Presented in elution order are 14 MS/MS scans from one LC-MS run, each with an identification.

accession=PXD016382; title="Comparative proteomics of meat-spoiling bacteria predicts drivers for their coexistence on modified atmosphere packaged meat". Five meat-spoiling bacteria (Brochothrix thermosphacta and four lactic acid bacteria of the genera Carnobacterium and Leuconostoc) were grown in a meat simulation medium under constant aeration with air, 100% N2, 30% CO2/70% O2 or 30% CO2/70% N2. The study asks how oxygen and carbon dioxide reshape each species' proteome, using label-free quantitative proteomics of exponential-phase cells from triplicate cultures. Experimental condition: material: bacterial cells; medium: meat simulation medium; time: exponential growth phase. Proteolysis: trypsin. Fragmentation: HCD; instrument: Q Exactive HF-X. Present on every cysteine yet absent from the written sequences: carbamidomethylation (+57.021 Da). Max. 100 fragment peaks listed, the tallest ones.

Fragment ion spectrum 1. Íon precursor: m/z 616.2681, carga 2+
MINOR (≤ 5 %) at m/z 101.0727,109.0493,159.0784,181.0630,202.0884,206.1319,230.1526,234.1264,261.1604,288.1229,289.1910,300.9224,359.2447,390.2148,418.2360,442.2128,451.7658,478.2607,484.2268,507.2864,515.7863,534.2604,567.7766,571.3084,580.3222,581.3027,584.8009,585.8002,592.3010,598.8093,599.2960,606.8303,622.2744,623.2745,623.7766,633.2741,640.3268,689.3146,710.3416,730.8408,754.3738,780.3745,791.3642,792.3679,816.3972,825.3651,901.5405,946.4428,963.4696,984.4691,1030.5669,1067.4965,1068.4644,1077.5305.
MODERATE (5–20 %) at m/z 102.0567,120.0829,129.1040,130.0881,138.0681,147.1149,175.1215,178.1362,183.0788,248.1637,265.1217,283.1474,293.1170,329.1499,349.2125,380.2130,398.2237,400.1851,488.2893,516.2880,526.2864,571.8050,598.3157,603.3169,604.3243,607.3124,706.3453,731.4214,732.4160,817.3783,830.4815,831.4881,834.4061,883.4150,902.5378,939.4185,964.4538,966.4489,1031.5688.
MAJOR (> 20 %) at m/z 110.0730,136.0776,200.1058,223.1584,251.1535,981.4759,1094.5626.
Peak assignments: 102.06 = imm(E), 129.10 = y1-18, 130.09 = y1-17, 136.08 = imm(Y), 147.11 = y1, 265.12 = a2, 289.19 = y3, 293.12 = b2, 418.24 = y4, 581.30 = y5, 710.34 = y6, 939.42 = y8, 1068.46 = y9
Proposed peptides:
- YENDEYEAAK 90%
Monoisotopic mass: 1230.5041 Da | Bonds covered: 7 of 9
Probably co-isolated: HLFQNNETTK [z=2] - 248.16 = y2, 251.15 = b2, 349.21 = y3, 398.22 = b3, 478.26 = y4, 526.29 = b4, 592.30 = y5, 640.33 = b5, 706.35 = y6, 754.37 = b6, 834.41 = y7, 883.42 = b7, 981.48 = y8, 984.47 = b8, 1094.56 = y9

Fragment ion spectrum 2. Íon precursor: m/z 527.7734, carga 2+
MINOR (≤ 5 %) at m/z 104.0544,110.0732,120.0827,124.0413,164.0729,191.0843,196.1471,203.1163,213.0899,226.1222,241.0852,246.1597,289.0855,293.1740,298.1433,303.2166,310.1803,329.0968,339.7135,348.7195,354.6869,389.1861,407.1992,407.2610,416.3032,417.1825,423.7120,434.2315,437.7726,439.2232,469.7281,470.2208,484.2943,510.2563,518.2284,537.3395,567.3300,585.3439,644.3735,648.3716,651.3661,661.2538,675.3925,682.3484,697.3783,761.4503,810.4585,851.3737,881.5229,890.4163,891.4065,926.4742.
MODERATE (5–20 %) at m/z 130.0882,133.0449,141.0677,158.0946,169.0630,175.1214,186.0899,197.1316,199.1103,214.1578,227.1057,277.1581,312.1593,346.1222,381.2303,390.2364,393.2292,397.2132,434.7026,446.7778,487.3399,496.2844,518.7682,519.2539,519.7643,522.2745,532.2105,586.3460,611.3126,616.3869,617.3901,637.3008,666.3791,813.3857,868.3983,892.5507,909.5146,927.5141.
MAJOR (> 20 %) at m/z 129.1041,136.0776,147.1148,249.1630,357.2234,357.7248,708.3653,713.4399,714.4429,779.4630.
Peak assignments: 104.05 = imm(M), 129.10 = y1-18, 130.09 = y1-17, 136.08 = imm(Y), 147.11 = y1, 214.16 = a2, 407.20 = y6^2, 439.22 = y3, 518.77 = precursor-18^2, 519.25 = precursor-17^2, 682.35 = y5, 813.39 = y6, 890.42 = b7-18, 891.41 = b7-17, 926.47 = y7
Proposed peptides:
- QLMDKYEK 95%
Monoisotopic mass: 1053.5165 Da | Bonds covered: 5 of 7
Probably co-isolated: ANCPDVSYK [z=2] - 186.09 = b2, 310.18 = y2, 346.12 = b3, 397.21 = y3, 496.28 = y4, 611.31 = y5, 708.37 = y6, 868.40 = y7

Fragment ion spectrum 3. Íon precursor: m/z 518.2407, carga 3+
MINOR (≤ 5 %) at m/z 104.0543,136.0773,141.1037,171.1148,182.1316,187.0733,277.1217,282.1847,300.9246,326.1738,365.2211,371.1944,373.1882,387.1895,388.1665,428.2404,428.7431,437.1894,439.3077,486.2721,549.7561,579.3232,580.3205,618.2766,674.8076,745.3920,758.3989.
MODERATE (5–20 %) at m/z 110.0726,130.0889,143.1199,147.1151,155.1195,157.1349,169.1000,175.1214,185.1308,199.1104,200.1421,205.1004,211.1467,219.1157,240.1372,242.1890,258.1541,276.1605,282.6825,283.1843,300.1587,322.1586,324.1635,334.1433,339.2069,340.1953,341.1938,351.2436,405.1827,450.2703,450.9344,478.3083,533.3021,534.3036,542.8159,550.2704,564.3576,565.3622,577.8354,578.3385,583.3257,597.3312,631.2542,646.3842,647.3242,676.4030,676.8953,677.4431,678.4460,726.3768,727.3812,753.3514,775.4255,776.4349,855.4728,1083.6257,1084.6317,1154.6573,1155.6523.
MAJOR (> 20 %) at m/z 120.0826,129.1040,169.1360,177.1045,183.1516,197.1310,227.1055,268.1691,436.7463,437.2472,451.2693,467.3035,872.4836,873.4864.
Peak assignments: 104.05 = imm(M), 110.07 = imm(H), 120.08 = imm(F), 136.08 = imm(Y), 175.12 = y1, 177.10 = a2, 205.10 = b2, 322.16 = y2, 324.16 = y5^2, 373.19 = y3-64, 437.19 = y3, 486.27 = y4-64, 549.76 = y9^2, 550.27 = y4, 583.33 = y5-64, 647.32 = y5, 674.81 = y11^2
Proposed peptides:
- GFSYHQDAPLDM(ox)R 90%
Monoisotopic mass: 1551.6776 Da | Bonds covered: 7 of 12
Probably co-isolated: KAPVAPIPEIKEEK [z=3] - 147.12 = y1, 200.14 = b2, 276.16 = y2, 467.30 = b5, 533.30 = y4, 564.36 = b6, 646.38 = y5, 677.44 = b7, 775.43 = y6, 872.48 = y7

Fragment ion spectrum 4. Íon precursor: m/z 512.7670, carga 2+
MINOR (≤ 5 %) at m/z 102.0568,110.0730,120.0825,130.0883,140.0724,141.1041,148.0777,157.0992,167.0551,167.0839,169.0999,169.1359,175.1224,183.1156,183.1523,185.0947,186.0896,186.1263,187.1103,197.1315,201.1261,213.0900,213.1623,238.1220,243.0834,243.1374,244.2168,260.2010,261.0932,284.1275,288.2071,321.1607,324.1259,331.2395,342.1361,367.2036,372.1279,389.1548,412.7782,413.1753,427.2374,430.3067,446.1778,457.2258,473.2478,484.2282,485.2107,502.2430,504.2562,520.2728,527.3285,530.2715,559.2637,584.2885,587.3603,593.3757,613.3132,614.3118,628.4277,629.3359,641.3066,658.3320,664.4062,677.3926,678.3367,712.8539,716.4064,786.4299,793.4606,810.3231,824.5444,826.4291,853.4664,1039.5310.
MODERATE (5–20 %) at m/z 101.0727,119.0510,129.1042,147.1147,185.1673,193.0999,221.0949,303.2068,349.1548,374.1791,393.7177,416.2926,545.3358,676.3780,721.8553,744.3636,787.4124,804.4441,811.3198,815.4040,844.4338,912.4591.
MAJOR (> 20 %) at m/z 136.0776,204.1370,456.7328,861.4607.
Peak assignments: 101.07 = imm(Q), 102.06 = imm(E), 129.10 = y1-18, 130.09 = y1-17, 136.08 = imm(Y), 147.11 = y1, 157.10 = internal-VG, 185.17 = internal-LV-28, 186.09 = internal-GQ, 186.13 = y2-18, 187.11 = y2-17, 193.10 = a2, 204.14 = y2, 213.16 = internal-LV, 221.09 = b2, 243.08 = internal-ME-18, 243.14 = internal-EL, 261.09 = internal-ME, 303.21 = y3, 321.16 = a3, 349.15 = b3, 374.18 = internal-MEL, 389.15 = internal-QME, 393.72 = y7-18^2, 416.29 = y4, 446.18 = internal-GQME, 473.25 = internal-MELV, 502.24 = internal-QMEL, 504.26 = precursor-17^2, 527.33 = y5-18, 545.34 = y5, 676.38 = y6, 786.43 = y7-18, 787.41 = y7-17, 804.44 = y7, 844.43 = y8-17, 861.46 = y8
Proposed peptides:
- YGQMELVGK 99%
Monoisotopic mass: 1023.5059 Da | Bonds covered: 8 of 8
Probably co-isolated: IPADVYGYK [z=2] - 367.20 = y3, 530.27 = y4, 629.34 = y5, 744.36 = y6, 815.40 = y7, 912.46 = y8

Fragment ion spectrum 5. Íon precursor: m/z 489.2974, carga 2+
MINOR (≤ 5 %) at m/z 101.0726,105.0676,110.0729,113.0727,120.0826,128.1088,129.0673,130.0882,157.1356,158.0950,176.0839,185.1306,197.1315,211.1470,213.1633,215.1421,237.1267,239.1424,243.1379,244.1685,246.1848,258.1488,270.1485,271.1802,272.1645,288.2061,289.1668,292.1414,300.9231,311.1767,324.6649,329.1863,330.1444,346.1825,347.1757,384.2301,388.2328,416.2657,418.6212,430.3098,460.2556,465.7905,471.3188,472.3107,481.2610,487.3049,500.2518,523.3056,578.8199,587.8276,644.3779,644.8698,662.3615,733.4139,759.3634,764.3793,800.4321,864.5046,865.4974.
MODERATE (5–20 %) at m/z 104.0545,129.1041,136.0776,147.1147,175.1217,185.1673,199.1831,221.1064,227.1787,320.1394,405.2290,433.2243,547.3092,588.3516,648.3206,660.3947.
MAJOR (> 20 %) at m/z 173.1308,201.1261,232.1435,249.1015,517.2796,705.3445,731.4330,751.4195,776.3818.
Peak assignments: 136.08 = imm(Y), 158.10 = y1-17, 175.12 = y1, 199.18 = a2, 227.18 = b2, 289.17 = y2, 388.23 = y3, 487.30 = y4, 588.35 = y5, 733.41 = y6-18, 751.42 = y6, 864.50 = y7
Proposed peptides:
- ILYTVVNR 90%
Monoisotopic mass: 976.5706 Da | Bonds covered: 7 of 7

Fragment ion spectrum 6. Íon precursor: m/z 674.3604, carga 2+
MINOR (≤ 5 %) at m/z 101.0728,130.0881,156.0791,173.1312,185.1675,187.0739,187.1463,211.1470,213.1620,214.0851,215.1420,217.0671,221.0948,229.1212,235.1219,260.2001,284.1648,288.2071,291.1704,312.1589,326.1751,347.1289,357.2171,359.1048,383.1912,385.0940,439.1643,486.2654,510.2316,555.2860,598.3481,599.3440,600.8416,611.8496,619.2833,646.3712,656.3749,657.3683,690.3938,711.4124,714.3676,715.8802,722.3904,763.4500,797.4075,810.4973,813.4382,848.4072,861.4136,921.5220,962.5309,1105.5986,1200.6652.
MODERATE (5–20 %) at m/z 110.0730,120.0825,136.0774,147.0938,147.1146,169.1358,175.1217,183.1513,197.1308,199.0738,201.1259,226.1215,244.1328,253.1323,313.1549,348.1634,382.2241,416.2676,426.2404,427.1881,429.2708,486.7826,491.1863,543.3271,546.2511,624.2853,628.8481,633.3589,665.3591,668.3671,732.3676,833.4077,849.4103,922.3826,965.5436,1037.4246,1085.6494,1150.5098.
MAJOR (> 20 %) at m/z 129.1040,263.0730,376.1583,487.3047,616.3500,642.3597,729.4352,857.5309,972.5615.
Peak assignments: 101.07 = imm(Q), 175.12 = y1, 199.07 = b2-64, 201.13 = internal-DI-28, 229.12 = internal-DI, 244.13 = internal-DK, 263.07 = b2, 288.21 = y2, 312.16 = b3-64, 348.16 = a3, 357.22 = internal-IDK, 376.16 = b3, 416.27 = y3, 427.19 = b4-64, 429.27 = y7^2, 486.27 = internal-DKLE, 486.78 = y8^2, 487.30 = y4, 491.19 = b4, 543.33 = y9^2, 555.29 = b5-64, 600.84 = y10^2, 616.35 = y5, 619.28 = b5, 642.36 = precursor-64^2, 665.36 = precursor-18^2, 668.37 = b6-64, 729.44 = y6, 732.37 = b6, 857.53 = y7, 861.41 = b7, 972.56 = y8, 1085.65 = y9, 1200.67 = y10
Proposed peptides:
- M(ox)DIDKLEAQIR 99%
Monoisotopic mass: 1346.6864 Da | Bonds covered: 10 of 10

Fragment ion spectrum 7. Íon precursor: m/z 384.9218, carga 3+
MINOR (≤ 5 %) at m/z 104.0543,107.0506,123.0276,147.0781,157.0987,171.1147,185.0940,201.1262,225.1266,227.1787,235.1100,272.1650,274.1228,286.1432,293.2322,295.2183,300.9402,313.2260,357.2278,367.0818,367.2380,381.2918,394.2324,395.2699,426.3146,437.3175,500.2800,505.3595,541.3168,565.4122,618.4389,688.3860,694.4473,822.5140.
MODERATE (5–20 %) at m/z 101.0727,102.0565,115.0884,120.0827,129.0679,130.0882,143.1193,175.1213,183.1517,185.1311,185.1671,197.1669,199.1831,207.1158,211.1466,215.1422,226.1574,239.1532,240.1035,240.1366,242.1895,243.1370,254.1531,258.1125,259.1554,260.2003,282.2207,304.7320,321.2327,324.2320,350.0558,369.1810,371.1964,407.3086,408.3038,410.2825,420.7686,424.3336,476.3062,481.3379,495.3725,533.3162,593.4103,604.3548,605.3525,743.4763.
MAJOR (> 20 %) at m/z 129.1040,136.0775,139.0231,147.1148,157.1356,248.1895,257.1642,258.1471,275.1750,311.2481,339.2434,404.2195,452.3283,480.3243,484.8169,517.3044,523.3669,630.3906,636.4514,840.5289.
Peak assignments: 101.07 = imm(Q), 102.06 = imm(E), 129.10 = y1-18, 130.09 = y1-17, 147.11 = y1, 157.14 = a2, 183.15 = internal-PL-28, 185.13 = b2, 199.18 = internal-LL-28, 211.15 = internal-PL, 215.14 = internal-LE-28, 225.13 = internal-LE-18, 226.16 = internal-KP, 227.18 = internal-LL, 242.19 = internal-IK, 243.14 = internal-LE, 257.16 = y2-18, 258.11 = internal-EQ, 258.15 = y2-17, 259.16 = y4^2, 275.18 = y2, 295.22 = b3-18, 313.23 = b3, 324.23 = internal-PLL, 339.24 = internal-IKP, 371.20 = internal-LEQ, 404.22 = y3, 410.28 = b4, 420.77 = y7^2, 437.32 = internal-PLLL, 452.33 = internal-IKPL, 476.31 = y8-17^2, 484.82 = y8^2, 495.37 = a5, 500.28 = y4-17, 505.36 = b5-18, 517.30 = y4, 523.37 = b5, 618.44 = b6-18, 630.39 = y5, 636.45 = b6, 743.48 = y6, 822.51 = y7-18, 840.53 = y7
Proposed peptides:
- AIKPLLLEQK 99%
Monoisotopic mass: 1151.7278 Da | Bonds covered: 8 of 9

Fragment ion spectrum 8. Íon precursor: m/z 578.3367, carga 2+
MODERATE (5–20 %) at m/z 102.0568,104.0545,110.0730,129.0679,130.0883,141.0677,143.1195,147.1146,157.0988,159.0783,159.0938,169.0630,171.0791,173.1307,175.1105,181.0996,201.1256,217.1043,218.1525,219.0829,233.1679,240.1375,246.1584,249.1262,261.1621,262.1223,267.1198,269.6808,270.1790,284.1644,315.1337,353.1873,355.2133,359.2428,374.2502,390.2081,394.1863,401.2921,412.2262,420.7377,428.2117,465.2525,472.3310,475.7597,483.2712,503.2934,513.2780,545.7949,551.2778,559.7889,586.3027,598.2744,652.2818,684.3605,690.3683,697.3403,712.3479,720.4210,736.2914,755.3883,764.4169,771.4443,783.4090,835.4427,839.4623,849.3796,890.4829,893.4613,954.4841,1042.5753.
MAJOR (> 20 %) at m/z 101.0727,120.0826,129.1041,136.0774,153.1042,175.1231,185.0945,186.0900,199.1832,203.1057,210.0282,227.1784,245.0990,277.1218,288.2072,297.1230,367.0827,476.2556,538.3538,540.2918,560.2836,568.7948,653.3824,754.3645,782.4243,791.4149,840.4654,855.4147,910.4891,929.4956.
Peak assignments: 102.06 = imm(E), 110.07 = imm(H), 120.08 = imm(F), 129.10 = y1-18, 130.09 = y1-17, 147.11 = y1, 186.09 = internal-GGA, 199.18 = a2, 201.13 = y2-17, 218.15 = y2, 227.18 = b2, 355.21 = y3, 374.25 = b3, 390.21 = internal-IFE, 465.25 = y9^2, 483.27 = y5, 503.29 = b4, 513.28 = y10-17^2, 540.29 = y6, 653.38 = y7, 764.42 = y8-18, 782.42 = y8, 929.50 = y9, 1042.58 = y10
Proposed peptides:
- IIFELGGAHAK 99%
Monoisotopic mass: 1154.6448 Da | Bonds covered: 9 of 10
Probably co-isolated: EGQWDHLLR [z=2] - 175.12 = y1, 288.21 = y2, 315.13 = b3, 401.29 = y3, 538.35 = y4, 839.46 = y6

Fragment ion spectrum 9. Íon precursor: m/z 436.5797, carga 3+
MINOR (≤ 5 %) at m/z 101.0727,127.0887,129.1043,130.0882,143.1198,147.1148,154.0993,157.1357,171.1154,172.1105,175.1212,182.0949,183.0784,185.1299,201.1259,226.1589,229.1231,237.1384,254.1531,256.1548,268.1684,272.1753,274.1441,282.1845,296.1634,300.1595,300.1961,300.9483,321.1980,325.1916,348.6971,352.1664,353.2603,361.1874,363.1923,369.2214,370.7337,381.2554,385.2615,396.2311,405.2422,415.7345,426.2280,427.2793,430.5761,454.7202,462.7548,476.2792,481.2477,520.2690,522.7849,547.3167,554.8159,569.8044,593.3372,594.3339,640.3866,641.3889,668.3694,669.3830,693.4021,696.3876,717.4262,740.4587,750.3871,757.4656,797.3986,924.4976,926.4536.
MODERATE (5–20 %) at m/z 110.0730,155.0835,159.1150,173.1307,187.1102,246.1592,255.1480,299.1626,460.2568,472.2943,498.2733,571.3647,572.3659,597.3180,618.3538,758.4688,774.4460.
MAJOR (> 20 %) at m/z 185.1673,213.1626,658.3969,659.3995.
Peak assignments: 101.07 = a1, 110.07 = imm(H), 172.11 = a2, 175.12 = y1, 182.09 = b2-18, 183.08 = b2-17, 246.16 = y2, 296.16 = b3-17, 299.16 = y5^2, 348.70 = y6^2, 361.19 = y3, 396.23 = y7-18^2, 405.24 = y7^2, 415.73 = b8-18^2, 430.58 = precursor-18^3, 460.26 = y4, 462.75 = y8^2, 481.25 = b5-18, 498.27 = y9^2, 522.78 = b10-18^2, 554.82 = y10^2, 594.33 = b6-18, 597.32 = y5, 693.40 = b7-18, 696.39 = y6, 924.50 = y8
Proposed peptides:
- QAIADLVHVDAR 99%
Monoisotopic mass: 1306.6993 Da | Bonds covered: 10 of 11
Probably co-isolated: LVSVSLPR [z=2] - 213.16 = b2, 272.18 = y2, 300.20 = b3, 385.26 = y3, 472.29 = y4, 571.36 = y5, 658.40 = y6, 757.47 = y7

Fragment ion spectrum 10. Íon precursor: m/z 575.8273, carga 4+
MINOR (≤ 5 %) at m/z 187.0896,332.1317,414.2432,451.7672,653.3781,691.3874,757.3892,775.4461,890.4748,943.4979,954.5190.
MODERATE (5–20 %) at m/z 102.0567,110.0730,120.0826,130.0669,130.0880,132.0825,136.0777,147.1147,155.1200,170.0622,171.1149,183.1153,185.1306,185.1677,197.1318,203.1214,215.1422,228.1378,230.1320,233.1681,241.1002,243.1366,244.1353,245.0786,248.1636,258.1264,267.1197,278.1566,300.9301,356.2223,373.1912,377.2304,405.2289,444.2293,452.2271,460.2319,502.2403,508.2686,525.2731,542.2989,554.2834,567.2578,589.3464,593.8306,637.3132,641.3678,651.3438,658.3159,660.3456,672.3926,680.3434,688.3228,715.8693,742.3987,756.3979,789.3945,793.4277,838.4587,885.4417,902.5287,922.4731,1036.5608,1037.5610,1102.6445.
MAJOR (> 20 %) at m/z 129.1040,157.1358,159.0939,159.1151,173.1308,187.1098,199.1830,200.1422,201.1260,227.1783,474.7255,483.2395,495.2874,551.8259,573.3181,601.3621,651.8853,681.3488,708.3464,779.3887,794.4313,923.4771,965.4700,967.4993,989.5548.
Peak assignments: 102.06 = imm(E), 129.10 = y1-18, 130.09 = y1-17, 147.11 = y1, 200.14 = a2, 228.14 = b2, 248.16 = y2, 451.77 = y8^2, 495.29 = y9^2, 525.27 = b5-17, 542.30 = b5, 551.83 = y10^2, 589.35 = y5, 601.36 = y11^2, 641.37 = b6, 651.89 = y12^2, 653.38 = y18^3, 756.40 = b7, 885.44 = b8, 902.53 = y8, 989.55 = y9, 1102.64 = y10
Proposed peptides:
- NLDKAVDELTVISGQKPMITK 99%
Monoisotopic mass: 2299.2457 Da | Bonds covered: 14 of 20
Probably co-isolated: SVWAAEMVMK [z=2] - 187.11 = b2, 278.16 = y2, 373.19 = b3, 444.23 = b4, 508.27 = y4, 637.31 = y5, 708.35 = y6, 779.39 = y7, 965.47 = y8

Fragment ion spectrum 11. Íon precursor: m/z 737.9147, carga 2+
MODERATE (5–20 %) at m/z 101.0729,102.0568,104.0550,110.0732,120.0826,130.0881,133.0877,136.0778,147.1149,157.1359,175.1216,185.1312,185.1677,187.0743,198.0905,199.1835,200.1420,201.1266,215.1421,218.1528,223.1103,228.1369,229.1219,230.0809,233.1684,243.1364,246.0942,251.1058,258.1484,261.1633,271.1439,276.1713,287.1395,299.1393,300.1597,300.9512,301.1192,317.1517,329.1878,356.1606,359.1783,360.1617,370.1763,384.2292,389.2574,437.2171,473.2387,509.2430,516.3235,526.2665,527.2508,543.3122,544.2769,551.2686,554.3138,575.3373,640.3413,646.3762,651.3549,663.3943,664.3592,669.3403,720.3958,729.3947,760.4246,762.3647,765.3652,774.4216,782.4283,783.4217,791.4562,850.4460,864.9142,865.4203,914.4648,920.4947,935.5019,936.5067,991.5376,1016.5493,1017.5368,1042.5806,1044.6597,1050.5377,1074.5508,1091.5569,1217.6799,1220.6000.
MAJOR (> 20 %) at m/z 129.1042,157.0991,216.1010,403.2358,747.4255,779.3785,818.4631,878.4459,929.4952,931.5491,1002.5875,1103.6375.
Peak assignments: 129.10 = a2, 157.10 = b2, 175.12 = y1, 258.15 = b3, 276.17 = y2, 287.14 = internal-NTA, 299.14 = internal-TNT-18, 317.15 = internal-TNT, 359.18 = internal-TAW, 389.26 = y3, 473.24 = b5, 526.27 = b6-18, 527.25 = b6-17, 543.31 = y10-18^2, 544.28 = b6, 575.34 = y4, 640.34 = b7-17, 646.38 = y5, 651.35 = y12-17^2, 729.39 = precursor-17^2, 747.43 = y6, 818.46 = y7, 931.55 = y8, 1002.59 = y9, 1103.64 = y10, 1217.68 = y11
Proposed peptides:
- GVTNTAIATAWITR 99%
Monoisotopic mass: 1473.7940 Da | Bonds covered: 12 of 13
Probably co-isolated: LGEHNIDVLEGNEQFINAAK [z=3] - 147.11 = y1, 218.15 = y2, 300.16 = b3, 403.24 = y4, 437.22 = b4, 516.32 = y5, 551.27 = b5, 663.39 = y6, 779.38 = b7, 791.46 = y7, 878.45 = b8, 920.49 = y8, 991.54 = b9, 1091.56 = y10, 1220.60 = y11

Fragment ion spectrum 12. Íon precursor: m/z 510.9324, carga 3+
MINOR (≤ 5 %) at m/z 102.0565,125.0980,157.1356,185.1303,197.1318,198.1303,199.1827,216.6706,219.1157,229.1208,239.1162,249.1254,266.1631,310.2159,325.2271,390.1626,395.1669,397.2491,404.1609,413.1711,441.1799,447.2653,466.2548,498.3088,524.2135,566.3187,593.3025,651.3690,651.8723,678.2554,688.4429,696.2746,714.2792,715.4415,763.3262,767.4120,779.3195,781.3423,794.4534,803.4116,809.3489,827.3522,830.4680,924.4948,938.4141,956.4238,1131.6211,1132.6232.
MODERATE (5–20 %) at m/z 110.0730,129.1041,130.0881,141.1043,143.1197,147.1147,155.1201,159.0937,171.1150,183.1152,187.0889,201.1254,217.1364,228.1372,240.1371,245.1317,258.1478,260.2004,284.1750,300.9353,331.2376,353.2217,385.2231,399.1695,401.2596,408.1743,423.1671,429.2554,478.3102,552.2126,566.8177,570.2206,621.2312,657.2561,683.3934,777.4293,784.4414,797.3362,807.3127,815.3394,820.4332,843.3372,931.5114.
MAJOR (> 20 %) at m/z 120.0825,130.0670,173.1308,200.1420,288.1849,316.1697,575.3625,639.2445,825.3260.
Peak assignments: 102.06 = a1, 110.07 = imm(H), 120.08 = imm(F), 129.10 = y1-18, 130.09 = y1-17, 147.11 = y1, 159.09 = imm(W), 260.20 = y2, 288.18 = y5^2, 316.17 = internal-PFA, 331.24 = y3, 413.17 = b7-18^2, 423.17 = b4-18, 429.26 = y7-17^2, 441.18 = b4, 478.31 = y4, 552.21 = b5-18, 570.22 = b5, 575.36 = y5, 639.24 = b6-18, 657.26 = b6, 688.44 = y6, 815.34 = a7, 825.33 = b7-18, 843.34 = b7, 938.41 = b8-18, 956.42 = b8
Proposed peptides:
- ESSHESWIPFALK 99%
Monoisotopic mass: 1529.7514 Da | Bonds covered: 9 of 12

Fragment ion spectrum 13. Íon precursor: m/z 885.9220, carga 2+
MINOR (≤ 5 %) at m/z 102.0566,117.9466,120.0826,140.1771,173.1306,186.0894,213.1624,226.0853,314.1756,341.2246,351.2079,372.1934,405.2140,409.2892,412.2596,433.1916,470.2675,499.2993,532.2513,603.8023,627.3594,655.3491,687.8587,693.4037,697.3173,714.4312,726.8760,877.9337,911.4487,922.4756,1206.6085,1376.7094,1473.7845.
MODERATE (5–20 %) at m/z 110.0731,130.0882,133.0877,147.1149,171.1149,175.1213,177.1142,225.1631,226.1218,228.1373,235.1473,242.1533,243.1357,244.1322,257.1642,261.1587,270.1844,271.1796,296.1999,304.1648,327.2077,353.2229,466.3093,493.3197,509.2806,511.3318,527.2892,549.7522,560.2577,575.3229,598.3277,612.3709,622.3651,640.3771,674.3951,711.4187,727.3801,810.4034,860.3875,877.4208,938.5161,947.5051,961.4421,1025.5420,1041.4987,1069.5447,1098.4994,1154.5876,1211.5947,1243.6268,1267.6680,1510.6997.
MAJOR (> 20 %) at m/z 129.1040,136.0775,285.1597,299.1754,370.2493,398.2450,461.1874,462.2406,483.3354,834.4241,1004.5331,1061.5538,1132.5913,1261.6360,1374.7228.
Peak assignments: 102.06 = imm(E), 110.07 = imm(H), 129.10 = y1-18, 130.09 = y1-17, 136.08 = imm(Y), 147.11 = y1, 244.13 = y2-17, 261.16 = y2, 372.19 = y3-18, 433.19 = a3, 461.19 = b3, 549.75 = y9^2, 560.26 = b4, 697.32 = y6, 810.40 = b6, 860.39 = y7, 911.45 = b7, 961.44 = y8, 1098.50 = y9
Proposed peptides:
- (pyro)-QWYVLHTYSGYENK 90%
Monoisotopic mass: 1769.8049 Da | Bonds covered: 8 of 13
Probably co-isolated: LGAGVIEAGGLCVIGTER [z=2] - 171.11 = b2, 175.12 = y1, 242.15 = b3, 299.18 = b4, 304.16 = y2, 398.25 = b5, 405.21 = y3, 511.33 = b6, 575.32 = y5, 640.38 = b7, 674.40 = y6, 834.42 = y7, 947.51 = y8, 1004.53 = y9, 1061.55 = y10, 1132.59 = y11, 1261.64 = y12, 1374.72 = y13, 1473.78 = y14

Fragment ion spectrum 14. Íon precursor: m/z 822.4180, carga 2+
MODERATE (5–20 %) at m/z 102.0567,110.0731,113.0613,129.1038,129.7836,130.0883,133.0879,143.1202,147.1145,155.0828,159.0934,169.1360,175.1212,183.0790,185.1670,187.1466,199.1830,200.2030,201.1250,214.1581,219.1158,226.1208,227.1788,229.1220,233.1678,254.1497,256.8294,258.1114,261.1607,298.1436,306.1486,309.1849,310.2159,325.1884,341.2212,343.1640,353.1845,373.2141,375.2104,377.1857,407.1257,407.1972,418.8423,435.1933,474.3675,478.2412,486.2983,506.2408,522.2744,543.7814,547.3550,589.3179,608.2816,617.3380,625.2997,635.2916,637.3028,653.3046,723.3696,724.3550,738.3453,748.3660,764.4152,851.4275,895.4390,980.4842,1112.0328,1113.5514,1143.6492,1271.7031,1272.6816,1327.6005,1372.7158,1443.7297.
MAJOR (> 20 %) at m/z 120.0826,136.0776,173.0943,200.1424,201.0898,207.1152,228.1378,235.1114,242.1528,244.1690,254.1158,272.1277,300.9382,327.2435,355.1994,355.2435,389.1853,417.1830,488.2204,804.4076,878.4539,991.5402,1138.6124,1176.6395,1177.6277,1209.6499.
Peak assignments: 102.06 = a1, 120.08 = imm(F), 129.10 = y1-18, 130.09 = y1-17, 136.08 = imm(Y), 147.11 = y1, 173.09 = a2, 183.08 = b2-18, 200.14 = internal-IN-28, 201.09 = b2, 207.12 = internal-AY-28, 219.12 = internal-AF, 228.14 = internal-IN, 235.11 = internal-AY, 244.17 = y2, 254.12 = b3-18, 272.13 = b3, 306.15 = internal-AAY, 355.20 = y3-18, 373.21 = y3, 375.21 = internal-FIN, 377.19 = internal-AAYA, 407.20 = a4, 417.18 = b4-18, 435.19 = b4, 486.30 = y4, 488.22 = b5-18, 522.27 = internal-FINF, 617.34 = y5, 635.29 = b6-18, 653.30 = b6, 764.42 = y6, 878.45 = y7, 991.54 = y8, 1138.61 = y9, 1209.65 = y10, 1372.72 = y11
Proposed peptides:
- EAAYAFINFMLEPK 90%
Monoisotopic mass: 1642.8065 Da | Bonds covered: 12 of 13